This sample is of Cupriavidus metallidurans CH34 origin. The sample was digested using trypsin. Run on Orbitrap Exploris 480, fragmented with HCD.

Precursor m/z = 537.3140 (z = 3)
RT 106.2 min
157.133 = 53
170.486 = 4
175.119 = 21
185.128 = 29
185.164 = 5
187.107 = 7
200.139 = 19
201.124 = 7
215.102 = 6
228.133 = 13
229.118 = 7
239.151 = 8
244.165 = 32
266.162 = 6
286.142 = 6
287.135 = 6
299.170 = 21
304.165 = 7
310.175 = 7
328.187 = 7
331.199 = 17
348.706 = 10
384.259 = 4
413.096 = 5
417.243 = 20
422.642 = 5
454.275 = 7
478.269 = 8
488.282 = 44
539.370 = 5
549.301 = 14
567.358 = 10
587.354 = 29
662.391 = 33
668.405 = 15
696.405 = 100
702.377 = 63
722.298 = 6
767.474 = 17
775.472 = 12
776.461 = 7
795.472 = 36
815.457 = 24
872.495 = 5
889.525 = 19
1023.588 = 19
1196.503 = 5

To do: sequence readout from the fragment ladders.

A precursor at m/z 537.3140 with charge 3+ means a neutral mass of 1608.920 Da.

y ladder, read from the C-terminal end, beginning with water plus a proton (19.018):
y1 175.119: +156.101 = R
y2 304.165: +129.046 = E
y3 417.243: +113.078 = L/I
y4 488.282: +71.039 = A
y5 587.354: +99.072 = V
y6 702.377: +115.023 = D
y7 815.457: +113.080 = L/I
End of the y ladder to MH+: 794.47 = residues left unassigned

b-ion series, N-terminus onward, starting at 1.007 (a proton):
b ion 454.275: +453.268 = residues left unassigned
b ion 567.358: +113.083 = L/I
b ion 696.405: +129.047 = E
b ion 795.472: +99.067 = V
b ion 1023.588: +228.116 = perhaps D + L/I, or E + V (order unknown)

The steps fix <gap 453.268>LEVLDVALER, where a mass stands for residues that they leave open. Leu and Ile weigh the same, so both are written L.

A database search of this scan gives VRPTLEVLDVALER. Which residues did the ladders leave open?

453.268: VRPT, 453.270 by calculation
Its calculated mass is 1608.920 Da, and the precursor gives 1608.920.

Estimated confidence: high
Fragment ions: 157.133 = internal AL-CO; 175.119 = y1; 185.128 = internal AL; 187.107 = internal DV-CO; 201.124 = internal EV-CO; 215.102 = internal DV; 229.118 = internal EV; 239.151 = b2-NH3; 287.135 = y2-NH3; 304.165 = y2; 328.187 = internal VLD; 348.706 = b6^2+; 417.243 = y3; 454.275 = b4; 488.282 = y4; 567.358 = b5; 587.354 = y5; 668.405 = a6; 696.405 = b6; 702.377 = y6; 767.474 = a7; 795.472 = b7; 815.457 = y7; 1023.588 = b9